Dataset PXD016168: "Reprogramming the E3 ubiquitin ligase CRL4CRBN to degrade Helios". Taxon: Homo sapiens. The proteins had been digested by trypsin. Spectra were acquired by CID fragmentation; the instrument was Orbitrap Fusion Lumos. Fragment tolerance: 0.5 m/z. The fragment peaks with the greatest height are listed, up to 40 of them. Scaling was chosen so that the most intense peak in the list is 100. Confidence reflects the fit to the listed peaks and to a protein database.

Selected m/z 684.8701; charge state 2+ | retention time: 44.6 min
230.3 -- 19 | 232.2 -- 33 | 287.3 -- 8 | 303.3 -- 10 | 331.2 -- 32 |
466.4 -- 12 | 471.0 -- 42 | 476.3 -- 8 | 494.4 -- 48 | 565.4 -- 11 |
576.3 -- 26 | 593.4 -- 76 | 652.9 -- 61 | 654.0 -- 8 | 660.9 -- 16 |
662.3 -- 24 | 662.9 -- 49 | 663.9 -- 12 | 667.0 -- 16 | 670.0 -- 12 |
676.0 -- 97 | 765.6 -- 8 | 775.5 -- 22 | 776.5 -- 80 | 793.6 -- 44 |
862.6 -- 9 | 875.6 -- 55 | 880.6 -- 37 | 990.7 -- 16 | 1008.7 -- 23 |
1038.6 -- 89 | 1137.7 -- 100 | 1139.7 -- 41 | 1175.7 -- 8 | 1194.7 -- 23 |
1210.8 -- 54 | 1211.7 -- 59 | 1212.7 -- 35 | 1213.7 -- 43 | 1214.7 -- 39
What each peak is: 232.2 = y2, 576.3 = y5, 776.5 = y7, 875.6 = y8, 1038.6 = y9, 331.2 = b1, 494.4 = b2, 593.4 = b3, 793.6 = b5, 880.6 = b6, 1008.7 = b7, 1137.7 = b8, 1194.7 = b9, 476.3 = b2-H2O, 662.3 = b4-H2O, 775.5 = b5-H2O, 862.6 = b6-H2O, 990.7 = b7-H2O, 303.3 = a1, 466.4 = a2, 565.4 = a3, 765.6 = a5, 676.0 = precursor-H2O++
Top hit: [+229.1629]-TYVSLSQEGR
P(correct): 0.99
Could also be: none
Modified residues: a TMT 6/10/11-plex tag on the N-terminus; Molecular formula: C56[13C]4H98N15[15N]O20; Bond coverage: 8 of 9; Protein: Cytosolic acyl coenzyme A thioester hydrolase (ACOT7, O00154); Residues: 331-340; Measured neutral mass: 1367.726 Da; Cleavage: one end was not made by the enzyme